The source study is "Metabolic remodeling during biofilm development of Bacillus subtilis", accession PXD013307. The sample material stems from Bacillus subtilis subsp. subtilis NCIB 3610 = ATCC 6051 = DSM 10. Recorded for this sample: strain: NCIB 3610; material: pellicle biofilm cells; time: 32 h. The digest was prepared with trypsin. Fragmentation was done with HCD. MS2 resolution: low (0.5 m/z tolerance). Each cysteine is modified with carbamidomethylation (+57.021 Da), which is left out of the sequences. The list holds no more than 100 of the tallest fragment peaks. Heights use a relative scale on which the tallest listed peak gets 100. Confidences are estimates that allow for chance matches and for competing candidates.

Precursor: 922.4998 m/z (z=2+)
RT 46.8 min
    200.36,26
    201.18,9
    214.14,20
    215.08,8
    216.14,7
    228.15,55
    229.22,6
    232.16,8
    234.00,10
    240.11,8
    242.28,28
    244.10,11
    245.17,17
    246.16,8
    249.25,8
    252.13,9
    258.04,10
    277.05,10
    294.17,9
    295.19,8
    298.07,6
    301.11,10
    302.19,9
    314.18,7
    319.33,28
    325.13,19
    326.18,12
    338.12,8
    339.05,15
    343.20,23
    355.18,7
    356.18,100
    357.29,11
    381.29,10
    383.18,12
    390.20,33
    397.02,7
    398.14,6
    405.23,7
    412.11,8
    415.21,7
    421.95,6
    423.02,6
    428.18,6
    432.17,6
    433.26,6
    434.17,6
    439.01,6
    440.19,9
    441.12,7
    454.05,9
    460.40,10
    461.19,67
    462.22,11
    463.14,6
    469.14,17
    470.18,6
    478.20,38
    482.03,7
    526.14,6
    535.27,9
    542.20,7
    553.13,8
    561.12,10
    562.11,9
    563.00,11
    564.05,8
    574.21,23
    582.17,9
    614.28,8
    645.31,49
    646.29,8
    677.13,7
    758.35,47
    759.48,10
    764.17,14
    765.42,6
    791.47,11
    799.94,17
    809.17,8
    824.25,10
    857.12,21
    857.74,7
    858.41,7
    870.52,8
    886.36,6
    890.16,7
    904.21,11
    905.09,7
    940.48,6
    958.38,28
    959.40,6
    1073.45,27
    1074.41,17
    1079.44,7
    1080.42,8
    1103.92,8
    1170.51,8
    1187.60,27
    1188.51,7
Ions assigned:
y2 +GR 232.16
y3 +S 319.33
y4 +A 390.20
y5 +A 461.19
y6 +I 574.21
y7 +A 645.31
y8 +I 758.35
y10 +TV 958.38
y11 +D 1073.45
y12 +N 1187.60
y16^2 809.17
b2 +NI 228.15
b3 +Q 356.18
b4 +L 469.14
b8 886.36
y2-H2O 214.14
y3-H2O 301.11
y10-H2O 940.48
y12-NH3 1170.51
b3-H2O 338.12
b3-NH3 339.05
b5-NH3 553.13
a5 542.20
a8 858.41
b3 M+1 357.29
y5 M+1 462.22
b4 M+1 470.18
y7 M+1 646.29
y8 M+1 759.48
y11 M+1 1074.41
y12 M+1 1188.51
Interpretation: NIQLTSNDTVIAIAASGR, 99%
Modifications: none; Theoretical neutral mass: 1842.9799 Da; Precursor error: +2.8 ppm; Backbone bonds with an ion: 13 of 17; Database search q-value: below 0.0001; From protein: N-acetylmuramic acid 6-phosphate etherase (murQ, Q45582); Residues: 130-147; Taxon: Bacillus subtilis; Observed mass: 1842.985 Da; Order taken from the database: N1-I2, T5-S6, T9-V10, G17-R18